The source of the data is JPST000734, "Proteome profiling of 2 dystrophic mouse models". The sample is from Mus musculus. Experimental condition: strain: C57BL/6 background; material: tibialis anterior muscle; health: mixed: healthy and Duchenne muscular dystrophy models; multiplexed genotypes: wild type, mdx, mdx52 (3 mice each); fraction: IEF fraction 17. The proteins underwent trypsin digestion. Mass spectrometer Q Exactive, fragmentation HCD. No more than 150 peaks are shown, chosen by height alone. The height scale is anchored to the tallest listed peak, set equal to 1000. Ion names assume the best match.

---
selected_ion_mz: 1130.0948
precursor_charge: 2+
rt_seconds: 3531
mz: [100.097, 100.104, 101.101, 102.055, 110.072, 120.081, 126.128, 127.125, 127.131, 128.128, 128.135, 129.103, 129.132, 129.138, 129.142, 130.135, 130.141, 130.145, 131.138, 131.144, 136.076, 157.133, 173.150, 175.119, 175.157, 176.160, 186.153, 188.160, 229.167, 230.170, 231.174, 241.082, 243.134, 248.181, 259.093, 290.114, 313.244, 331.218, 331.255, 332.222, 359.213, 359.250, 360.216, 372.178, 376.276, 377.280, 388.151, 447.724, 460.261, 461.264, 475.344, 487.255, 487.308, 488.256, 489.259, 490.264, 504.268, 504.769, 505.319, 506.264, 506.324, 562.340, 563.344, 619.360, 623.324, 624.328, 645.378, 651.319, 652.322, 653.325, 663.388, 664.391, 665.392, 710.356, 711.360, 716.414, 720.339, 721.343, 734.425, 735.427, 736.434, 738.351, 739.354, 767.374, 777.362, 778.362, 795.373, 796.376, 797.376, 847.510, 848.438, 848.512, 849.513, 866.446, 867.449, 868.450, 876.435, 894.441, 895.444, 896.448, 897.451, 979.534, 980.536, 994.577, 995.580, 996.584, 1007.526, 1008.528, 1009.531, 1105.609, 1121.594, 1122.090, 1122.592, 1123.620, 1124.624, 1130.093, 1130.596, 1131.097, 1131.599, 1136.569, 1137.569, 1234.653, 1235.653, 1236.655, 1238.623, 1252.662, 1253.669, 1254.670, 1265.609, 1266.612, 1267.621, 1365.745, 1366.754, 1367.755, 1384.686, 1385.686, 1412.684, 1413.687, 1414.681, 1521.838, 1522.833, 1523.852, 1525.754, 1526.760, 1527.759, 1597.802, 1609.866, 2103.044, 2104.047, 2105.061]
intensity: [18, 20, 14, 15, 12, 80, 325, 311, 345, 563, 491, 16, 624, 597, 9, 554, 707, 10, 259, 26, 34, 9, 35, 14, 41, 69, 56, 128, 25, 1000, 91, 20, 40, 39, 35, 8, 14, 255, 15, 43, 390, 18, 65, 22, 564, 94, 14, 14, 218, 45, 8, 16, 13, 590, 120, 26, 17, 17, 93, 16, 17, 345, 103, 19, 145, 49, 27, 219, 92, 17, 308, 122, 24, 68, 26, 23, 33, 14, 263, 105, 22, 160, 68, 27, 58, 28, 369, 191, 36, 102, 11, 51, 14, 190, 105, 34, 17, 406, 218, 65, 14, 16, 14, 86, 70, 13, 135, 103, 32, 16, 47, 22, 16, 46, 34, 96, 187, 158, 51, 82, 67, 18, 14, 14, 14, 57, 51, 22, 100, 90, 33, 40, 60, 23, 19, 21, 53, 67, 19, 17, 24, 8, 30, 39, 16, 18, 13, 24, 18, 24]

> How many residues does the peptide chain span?
16 amino acid residues.

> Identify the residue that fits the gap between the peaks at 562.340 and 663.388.
Gap 101.048: threonine (T), residue mass 101.048.

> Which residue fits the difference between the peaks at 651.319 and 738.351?
The difference is 87.032, which corresponds to serine (S), residue mass 87.032.

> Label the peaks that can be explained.
102.055  imm. E
120.081  imm. F
126.128  reporter
127.125  reporter
127.131  reporter
128.128  reporter
128.135  reporter
129.132  reporter
129.138  reporter
129.142  reporter
130.135  reporter
130.141  reporter
130.145  reporter
131.138  reporter
131.144  reporter
136.076  imm. Y
230.170  cleaved tag
231.174  cleaved tag M+1
241.082  internal EE-H2O
243.134  internal IE
259.093  internal EE
331.218  a1
332.222  a1 M+1
359.213  b1
359.250  y1-NH3
360.216  b1 M+1
372.178  internal IEE
376.276  y1
377.280  y1 M+1
460.261  a2
461.264  a2 M+1
487.308  y2-H2O
488.256  b2
489.259  b2 M+1
490.264  b2 M+2
505.319  y2
506.324  y2 M+1
562.340  y3
563.344  y3 M+1
623.324  a3
624.328  a3 M+1
645.378  y4-H2O
651.319  b3
652.322  b3 M+1
653.325  b3 M+2
663.388  y4
664.391  y4 M+1
665.392  y4 M+2
710.356  a4
711.360  a4 M+1
716.414  y5-H2O
720.339  b4-H2O
721.343  b4-H2O M+1
734.425  y5
735.427  y5 M+1
736.434  y5 M+2
738.351  b4
739.354  b4 M+1
767.374  a5
777.362  b5-H2O
778.362  b5-H2O M+1
795.373  b5
796.376  b5 M+1
797.376  b5 M+2
847.510  y6
848.512  y6 M+1
849.513  y6 M+2
866.446  a6
867.449  a6 M+1
868.450  a6 M+2
876.435  b6-H2O
894.441  b6
895.444  b6 M+1
896.448  b6 M+2
897.451  b6 M+3
979.534  a7
980.536  a7 M+1
994.577  y7
995.580  y7 M+1
996.584  y7 M+2
1007.526  b7
1008.528  b7 M+1
1009.531  b7 M+2
1105.609  y8-H2O
1123.620  y8
1124.624  y8 M+1
1130.093  p++
1130.596  p++ M+1
1131.097  p++ M+2
1131.599  p++ M+3
1136.569  b8
1137.569  b8 M+1
1234.653  y9-H2O
1235.653  y9-H2O M+1
1236.655  y9-H2O M+2
1252.662  y9
1253.669  y9 M+1
1254.670  y9 M+2
1265.609  b9
1266.612  b9 M+1
1267.621  b9 M+2
1365.745  y10
1366.754  y10 M+1
1367.755  y10 M+2
1384.686  a10
1385.686  a10 M+1
1412.684  b10
1413.687  b10 M+1
1414.681  b10 M+2
1521.838  y12
1522.833  y12 M+1
1525.754  b11
1526.760  b11 M+1
1527.759  b11 M+2

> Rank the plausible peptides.
[+229.1629]-EEYSGVIEEFLATGEK[+229.1629] (very high, 99%)

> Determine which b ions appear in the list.
b1, b2, b3, b4, b5, b6, b7, b8, b9, b10 and b11.

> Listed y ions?
y1, y2, y3, y4, y5, y6, y7, y8, y9, y10 and y12.

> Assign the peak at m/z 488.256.
m/z 488.256 is labelled b2, which refers to the first 2 residues (EE), charge 1+.

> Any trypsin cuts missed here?
None.